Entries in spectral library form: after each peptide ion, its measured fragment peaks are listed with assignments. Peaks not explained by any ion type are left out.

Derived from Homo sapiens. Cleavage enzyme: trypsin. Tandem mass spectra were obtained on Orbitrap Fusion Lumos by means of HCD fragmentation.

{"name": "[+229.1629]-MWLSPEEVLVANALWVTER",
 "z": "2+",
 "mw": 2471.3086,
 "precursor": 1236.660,
 "mz": [175.118, 230.170, 333.217, 361.211, 519.294, 547.291, 632.380, 660.374, 690.357, 747.405, 874.468, 973.513, 1059.550, 1102.539, 1201.614, 1271.707, 1314.690, 1725.912],
 "rel": [0.33, 0.71, 0.19, 0.90, 0.17, 0.94, 0.22, 0.76, 0.16, 1.00, 0.13, 0.15, 0.24, 0.27, 0.22, 0.22, 0.19, 0.32],
 "assignment": ["y1", "cleaved tag", "a1", "b1", "a2", "b2", "a3", "b3", "y5", "b4", "y7", "b6", "y9", "b7", "b8", "y11", "b9", "y15"]}
How sure: near certain, 99%

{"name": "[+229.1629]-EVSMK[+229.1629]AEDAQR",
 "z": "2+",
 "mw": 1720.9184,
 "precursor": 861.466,
 "mz": [175.119, 230.170, 331.217, 359.213, 374.215, 430.286, 458.283, 489.241, 545.307, 632.828, 674.863, 676.348, 682.363, 689.318, 710.379, 774.406, 852.461, 852.952, 1033.613, 1104.636, 1177.612, 1233.686, 1264.640, 1348.710, 1363.708, 1547.792],
 "rel": [0.34, 0.32, 0.11, 0.31, 1.00, 0.07, 0.15, 0.18, 0.08, 0.07, 0.30, 0.07, 0.21, 0.08, 0.06, 0.22, 0.29, 0.75, 0.11, 0.06, 0.08, 0.11, 0.19, 0.54, 0.18, 0.14],
 "assignment": ["y1", "cleaved tag", "a1", "b1", "y3", "a2", "b2", "y4", "b3", "y9²⁺", "b8²⁺", "b4", "y10²⁺", "y6", "b9²⁺", "b10²⁺", "prec-H2O²⁺", "prec-NH3²⁺", "b5", "b6", "y8", "b7", "y9", "b8", "y10", "b10"]}
How sure: near certain, 99%

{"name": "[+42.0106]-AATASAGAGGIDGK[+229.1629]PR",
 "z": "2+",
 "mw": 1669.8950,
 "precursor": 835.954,
 "mz": [185.092, 230.170, 258.145, 268.129, 272.171, 286.140, 339.166, 357.177, 415.286, 426.198, 444.210, 497.235, 572.267, 578.835, 614.354, 657.869, 669.426, 686.451, 693.388, 743.913, 779.429, 801.478, 826.947, 971.582, 1011.574, 1028.603, 1099.639, 1156.660, 1227.696, 1314.728, 1385.761],
 "rel": [0.19, 0.10, 0.07, 0.83, 0.16, 0.36, 0.69, 0.23, 0.11, 0.30, 0.14, 0.16, 0.10, 0.20, 0.15, 0.23, 0.10, 1.00, 0.21, 0.23, 0.15, 0.14, 0.21, 0.15, 0.09, 0.48, 0.22, 0.86, 0.44, 0.54, 0.22],
 "assignment": ["b2", "cleaved tag", "a3", "b3-H2O", "y2", "b3", "b4-H2O", "b4", "internal-GK[+229.1629]", "b5-H2O", "b5", "b6-H2O", "b7", "y10²⁺", "y11²⁺", "y12²⁺", "y4-NH3", "y4", "y13²⁺", "y14²⁺", "y15²⁺", "y5", "prec-H2O²⁺", "y7", "y8-NH3", "y8", "y9", "y10", "y11", "y12", "y13"]}
How sure: near certain, 99%